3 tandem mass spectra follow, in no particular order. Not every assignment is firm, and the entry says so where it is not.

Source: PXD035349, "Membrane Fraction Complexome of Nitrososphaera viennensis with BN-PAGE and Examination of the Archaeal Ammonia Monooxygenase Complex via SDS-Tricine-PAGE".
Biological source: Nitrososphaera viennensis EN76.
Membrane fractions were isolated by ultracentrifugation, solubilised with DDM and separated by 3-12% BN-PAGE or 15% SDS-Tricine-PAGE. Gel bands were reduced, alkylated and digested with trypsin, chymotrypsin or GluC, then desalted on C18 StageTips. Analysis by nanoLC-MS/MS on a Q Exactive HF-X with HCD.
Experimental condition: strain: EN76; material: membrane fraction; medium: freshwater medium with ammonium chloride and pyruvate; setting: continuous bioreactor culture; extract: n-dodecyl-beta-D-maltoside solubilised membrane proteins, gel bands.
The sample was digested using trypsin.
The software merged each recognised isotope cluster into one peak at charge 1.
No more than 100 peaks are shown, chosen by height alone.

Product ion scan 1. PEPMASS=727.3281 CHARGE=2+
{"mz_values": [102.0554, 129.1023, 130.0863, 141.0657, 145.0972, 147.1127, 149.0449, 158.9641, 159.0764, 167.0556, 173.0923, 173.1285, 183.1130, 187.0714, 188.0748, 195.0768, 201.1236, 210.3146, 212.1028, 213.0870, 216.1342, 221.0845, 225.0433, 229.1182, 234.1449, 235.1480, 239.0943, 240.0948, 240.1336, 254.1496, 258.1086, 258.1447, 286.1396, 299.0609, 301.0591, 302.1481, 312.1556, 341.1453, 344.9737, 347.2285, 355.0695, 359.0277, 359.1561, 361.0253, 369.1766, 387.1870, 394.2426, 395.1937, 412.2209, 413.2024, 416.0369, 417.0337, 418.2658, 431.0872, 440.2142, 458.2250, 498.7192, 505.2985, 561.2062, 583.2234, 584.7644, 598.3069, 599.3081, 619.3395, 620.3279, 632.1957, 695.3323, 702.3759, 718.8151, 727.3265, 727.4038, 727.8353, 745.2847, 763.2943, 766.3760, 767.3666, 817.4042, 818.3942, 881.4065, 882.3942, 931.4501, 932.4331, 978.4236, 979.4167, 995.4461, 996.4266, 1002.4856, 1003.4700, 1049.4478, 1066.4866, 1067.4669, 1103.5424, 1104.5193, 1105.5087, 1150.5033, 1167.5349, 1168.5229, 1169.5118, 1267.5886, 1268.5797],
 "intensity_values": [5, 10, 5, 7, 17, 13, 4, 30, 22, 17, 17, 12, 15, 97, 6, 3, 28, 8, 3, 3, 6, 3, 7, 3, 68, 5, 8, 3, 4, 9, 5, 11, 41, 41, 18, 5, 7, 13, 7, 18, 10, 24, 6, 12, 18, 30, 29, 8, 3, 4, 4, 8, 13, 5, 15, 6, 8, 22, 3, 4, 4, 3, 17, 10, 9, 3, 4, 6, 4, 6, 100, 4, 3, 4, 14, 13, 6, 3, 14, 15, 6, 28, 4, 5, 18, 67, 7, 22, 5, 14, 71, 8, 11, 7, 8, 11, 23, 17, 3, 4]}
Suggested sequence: GEVTAN[+0.9840]DM[+15.9949]NSAISK
Confidence: leaning, 70%
Competing matches: GEVTANDM[+15.9949]N[+0.9840]SAISK (doubtful, 25%)
The site of the modification is ambiguous.
Protein: Uncharacterized protein (NVIE_017410, A0A060HKK3)
Assignments, assuming the first:
- 187.07: b2
- 1067.47: y10
- 234.14: y2
- 996.43: y9
- 286.14: b3
- 387.19: b4
- 201.12: internal VT
- 932.43: y9-64
- 1168.52: y11
- 1003.47: y10-64
- 159.08: a2
- 505.30: y5
- 347.23: y3
- 369.18: b4-18
- 145.10: internal TA-28
- 173.09: internal TA
- 183.11: internal VT-18
- 440.21: b5-18
- 881.41: y8
- 766.38: y7
- 418.27: y4
- 147.11: y1
- 173.13: internal VT-28
- 258.14: a3
- 1104.52: y11-64
- 129.10: y1-18
- 619.34: y6
- 1150.50: y11-18
- 498.72: y9(2+)
- 458.23: b5
- 216.13: y2-18
- 188.07: b2 13C
- 817.40: y8-64
- 727.33: parent(2+)
- 702.38: y7-64
- 130.09: y1-17
- 235.15: y2 13C
- 102.06: imm(E)
- 1049.45: y10-18
- 978.42: y9-18
- 695.33: parent-64(2+)
- 718.82: parent-17(2+)
- 584.76: y11(2+)
- 1267.59: y12
- 229.12: internal EV

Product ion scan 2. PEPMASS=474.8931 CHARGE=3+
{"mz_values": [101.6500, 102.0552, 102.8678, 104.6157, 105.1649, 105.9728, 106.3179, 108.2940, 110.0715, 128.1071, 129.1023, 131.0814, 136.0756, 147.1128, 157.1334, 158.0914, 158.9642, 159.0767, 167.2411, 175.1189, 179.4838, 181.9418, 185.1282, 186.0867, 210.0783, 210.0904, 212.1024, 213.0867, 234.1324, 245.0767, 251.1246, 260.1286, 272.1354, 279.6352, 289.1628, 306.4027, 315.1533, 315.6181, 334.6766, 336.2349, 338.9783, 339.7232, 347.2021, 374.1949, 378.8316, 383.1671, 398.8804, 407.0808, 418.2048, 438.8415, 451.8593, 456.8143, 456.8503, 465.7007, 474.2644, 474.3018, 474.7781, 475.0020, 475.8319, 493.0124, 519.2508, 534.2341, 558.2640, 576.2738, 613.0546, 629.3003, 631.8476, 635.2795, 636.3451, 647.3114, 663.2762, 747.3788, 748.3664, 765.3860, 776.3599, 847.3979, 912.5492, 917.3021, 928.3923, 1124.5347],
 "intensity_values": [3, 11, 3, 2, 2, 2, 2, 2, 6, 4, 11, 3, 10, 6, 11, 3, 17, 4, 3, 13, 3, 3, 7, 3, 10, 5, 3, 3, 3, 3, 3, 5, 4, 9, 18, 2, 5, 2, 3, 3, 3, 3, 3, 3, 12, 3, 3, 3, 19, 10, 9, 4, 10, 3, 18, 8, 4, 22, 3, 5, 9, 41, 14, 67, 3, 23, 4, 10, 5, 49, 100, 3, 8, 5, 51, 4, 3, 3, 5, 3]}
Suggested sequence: RVM[+31.9898]DELAGTENR
Confidence: fairly confident, 85%
Competing matches: something unlisted (doubtful, 15%)
Molecular formula: C55H95N19O23S
Protein: LemA family protein (NVIE_017520, A0A060HLB9)
Assignments:
- 663.28: b5
- 576.27: y5
- 776.36: b6
- 647.31: y6
- 534.23: b4
- 629.30: y6-18
- 418.20: y3
- 289.16: y2
- 558.26: y5-18
- 175.12: y1
- 157.13: internal LA-28
- 102.06: imm(E)
- 635.28: a5
- 279.64: y5-18(2+)
- 519.25: y4
- 748.37: a6
- 185.13: internal LA
- 315.15: y6-18(2+)
- 260.13: y4(2+)
- 847.40: b7
- 272.14: y2-17
- 159.08: internal GT
- 158.09: y1-17
- 251.12: y4-18(2+)
- 245.08: internal DE
- 131.08: internal GT-28

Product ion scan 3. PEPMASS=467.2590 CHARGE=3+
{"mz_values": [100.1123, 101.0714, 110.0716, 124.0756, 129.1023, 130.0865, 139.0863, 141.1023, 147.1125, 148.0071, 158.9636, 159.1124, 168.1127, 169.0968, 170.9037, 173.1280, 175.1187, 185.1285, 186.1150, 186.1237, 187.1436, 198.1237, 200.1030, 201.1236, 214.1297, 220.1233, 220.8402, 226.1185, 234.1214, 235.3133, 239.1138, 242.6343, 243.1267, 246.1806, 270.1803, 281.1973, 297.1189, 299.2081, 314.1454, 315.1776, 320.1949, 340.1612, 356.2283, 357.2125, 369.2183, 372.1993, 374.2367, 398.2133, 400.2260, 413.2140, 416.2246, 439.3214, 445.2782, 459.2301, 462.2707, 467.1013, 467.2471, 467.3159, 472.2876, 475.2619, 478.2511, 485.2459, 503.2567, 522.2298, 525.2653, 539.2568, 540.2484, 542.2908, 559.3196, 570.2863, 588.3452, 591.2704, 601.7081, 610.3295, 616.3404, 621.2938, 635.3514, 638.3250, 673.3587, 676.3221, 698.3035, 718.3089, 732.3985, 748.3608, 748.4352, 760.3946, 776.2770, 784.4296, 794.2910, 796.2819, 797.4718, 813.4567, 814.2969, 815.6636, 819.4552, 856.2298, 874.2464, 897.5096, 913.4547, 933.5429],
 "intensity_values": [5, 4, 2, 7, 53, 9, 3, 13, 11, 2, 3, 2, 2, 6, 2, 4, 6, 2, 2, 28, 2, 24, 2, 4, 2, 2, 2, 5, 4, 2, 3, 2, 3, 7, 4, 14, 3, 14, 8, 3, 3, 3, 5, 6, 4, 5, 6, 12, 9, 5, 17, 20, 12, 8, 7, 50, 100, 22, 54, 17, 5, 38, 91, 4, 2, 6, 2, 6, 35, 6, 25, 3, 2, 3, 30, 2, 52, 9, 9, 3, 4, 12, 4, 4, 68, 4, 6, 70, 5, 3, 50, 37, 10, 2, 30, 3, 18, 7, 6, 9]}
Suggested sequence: RGTTSLGS[-18.0106]VNAQVK
Confidence: tentative, 60%
Competing matches: something unlisted (tentative, 40%)
Assignments:
- 503.26: b5
- 784.43: y8
- 129.10: y1-18
- 485.25: b5-18
- 559.32: y5
- 616.34: b6
- 588.35: a6
- 475.26: a5
- 416.22: b4
- 445.28: y4
- 398.21: b4-18
- 147.11: y1
- 130.09: y1-17
- 673.36: b7
- 314.15: internal NAQ
- 897.51: y9
- 246.18: y2
- 374.24: y3
- 357.21: y3-17
- 542.29: y5-17
- 413.21: internal VNAQ
- 478.25: b10(2+)
- 226.12: internal GS[-18.0106]V
- 356.23: y3-18
- 101.07: imm(Q)
- 315.18: b3
- 243.13: b5-18(2+)
- 340.16: internal GS[-18.0106]VN
- 214.13: b2
- 200.10: b4-17(2+)